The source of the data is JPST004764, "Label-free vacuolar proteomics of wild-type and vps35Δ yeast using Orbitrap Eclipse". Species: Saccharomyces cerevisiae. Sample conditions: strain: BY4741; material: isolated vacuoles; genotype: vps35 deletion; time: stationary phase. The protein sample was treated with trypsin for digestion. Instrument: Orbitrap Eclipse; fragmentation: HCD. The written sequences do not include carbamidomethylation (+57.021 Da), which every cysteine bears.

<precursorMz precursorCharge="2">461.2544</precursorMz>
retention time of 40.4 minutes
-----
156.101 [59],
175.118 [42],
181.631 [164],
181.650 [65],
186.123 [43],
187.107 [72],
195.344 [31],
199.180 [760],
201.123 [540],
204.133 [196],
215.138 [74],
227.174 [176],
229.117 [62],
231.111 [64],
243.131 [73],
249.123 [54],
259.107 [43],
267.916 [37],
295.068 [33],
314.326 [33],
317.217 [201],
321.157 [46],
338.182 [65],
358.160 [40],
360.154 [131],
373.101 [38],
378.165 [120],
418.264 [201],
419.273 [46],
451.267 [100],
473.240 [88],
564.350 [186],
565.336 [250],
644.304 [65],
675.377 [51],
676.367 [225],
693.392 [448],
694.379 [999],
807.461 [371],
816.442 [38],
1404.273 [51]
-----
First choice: DIELIYR (confidence 99%)
Modifications: none | Elemental formula: C42H68N10O13 | Calculated mass: 920.4967 Da | Share of listed intensity explained: 28% | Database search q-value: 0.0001 | Protein match: ATPase histone chaperone YTA7 (YTA7, P40340) | Neutral mass: 920.494 Da | Order taken from the database: D1-I2
Fragment annotation: y1 = 175.118 | y2 = 338.182 | y3 = 451.267 | y4 = 564.350 | y5 = 693.392 | b2 = 229.117 | b3 = 358.160 | y2-17 = 321.157 | y5-18 = 675.377 | y5-17 = 676.367 | a2 = 201.123